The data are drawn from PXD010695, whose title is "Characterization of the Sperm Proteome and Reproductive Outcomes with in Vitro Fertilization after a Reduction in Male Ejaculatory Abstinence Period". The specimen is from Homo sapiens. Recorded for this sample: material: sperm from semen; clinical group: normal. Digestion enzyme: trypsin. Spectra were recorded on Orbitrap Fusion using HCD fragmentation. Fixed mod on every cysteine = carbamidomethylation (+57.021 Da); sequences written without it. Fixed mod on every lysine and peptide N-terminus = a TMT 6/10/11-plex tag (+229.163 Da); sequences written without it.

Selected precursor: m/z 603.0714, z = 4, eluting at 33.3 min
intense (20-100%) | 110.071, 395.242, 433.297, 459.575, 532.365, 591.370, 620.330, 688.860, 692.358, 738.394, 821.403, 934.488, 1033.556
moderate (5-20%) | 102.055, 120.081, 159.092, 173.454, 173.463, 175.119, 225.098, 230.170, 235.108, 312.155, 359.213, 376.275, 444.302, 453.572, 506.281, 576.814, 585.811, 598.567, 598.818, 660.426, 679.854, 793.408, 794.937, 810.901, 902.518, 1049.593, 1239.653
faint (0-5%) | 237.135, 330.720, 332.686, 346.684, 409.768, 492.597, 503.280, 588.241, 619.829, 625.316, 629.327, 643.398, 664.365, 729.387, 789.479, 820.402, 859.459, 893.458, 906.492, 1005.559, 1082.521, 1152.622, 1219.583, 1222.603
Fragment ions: 175.119 -> y1, 330.720 -> y3(2+), 789.479 -> y4, 395.242 -> y4(2+), 1005.559 -> y6, 503.280 -> y6(2+), 1152.622 -> y7, 576.814 -> y7(2+), 1239.653 -> y8, 620.330 -> y8(2+), 688.860 -> y9(2+), 459.575 -> y9(3+), 738.394 -> y10(2+), 492.597 -> y10(3+), 794.937 -> y11(2+), 859.459 -> y12(2+), 359.213 -> b1, 506.281 -> b2, 692.358 -> b3, 821.403 -> b4, 934.488 -> b5, 1033.556 -> b6, 585.811 -> b7(2+), 629.327 -> b8(2+), 810.901 -> b11(2+), 679.854 -> y9-H2O(2+), 729.387 -> y10-H2O(2+), 664.365 -> a3, 793.408 -> a4, 906.492 -> a5, 598.567 -> prec-H2O(4+), 598.818 -> prec-NH3(4+), 225.098 -> internal HS, 235.108 -> internal SF, 237.135 -> internal VH, 102.055 -> immonium E, 110.071 -> immonium H, 120.081 -> immonium F, 159.092 -> immonium W, 230.170 -> whole tag
Peptide candidates:
- EFWEIVHSFTDEQKR	confident
Formula: C105[13C]8H167N25[15N]2O31; Calculated monoisotopic mass: 2408.2530 Da; Precursor error: +1.4 ppm; Backbone bonds with an ion: 12 of 14; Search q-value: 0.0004; Precursor neutral mass: 2408.256 Da
Likely also present: ITFPVDFVTGDKFDENAQVGK, charge 5, m/z 603.74; its peaks: 376.275 -> y1, 433.297 -> y2, 444.302 -> b2, 532.365 -> y3, 591.370 -> b3, 660.426 -> y4, 902.518 -> b6, 1049.593 -> b7